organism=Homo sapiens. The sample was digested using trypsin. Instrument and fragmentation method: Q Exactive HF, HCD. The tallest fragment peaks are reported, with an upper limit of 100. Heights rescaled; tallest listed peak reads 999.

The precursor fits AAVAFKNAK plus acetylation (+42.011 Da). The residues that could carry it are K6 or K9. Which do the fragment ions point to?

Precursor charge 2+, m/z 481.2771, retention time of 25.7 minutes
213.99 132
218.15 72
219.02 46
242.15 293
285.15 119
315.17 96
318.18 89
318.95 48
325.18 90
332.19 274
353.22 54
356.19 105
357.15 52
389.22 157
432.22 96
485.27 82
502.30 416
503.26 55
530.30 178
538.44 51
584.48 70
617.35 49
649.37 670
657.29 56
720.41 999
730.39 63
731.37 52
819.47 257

Localized to K6: AAVAFK[+42.0106]NAK. y2+ at 218.15 and y3+ at 332.19 can be matched with the modification on K6, but not with it on K9.

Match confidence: 0.99
Annotated peaks:
720.41 → y6+
649.37 → y5+
502.30 → y4+
242.15 → b3+
332.19 → y3+
819.47 → y7+
389.22 → internal AFK[+42.0106]
285.15 → internal K[+42.0106]N
356.19 → internal K[+42.0106]NA
432.22 → internal FK[+42.0106]N
315.17 → y3-NH3+
325.18 → y5++
318.18 → internal FK[+42.0106]
485.27 → y4-NH3+
218.15 → y2+
503.26 → internal AFK[+42.0106]N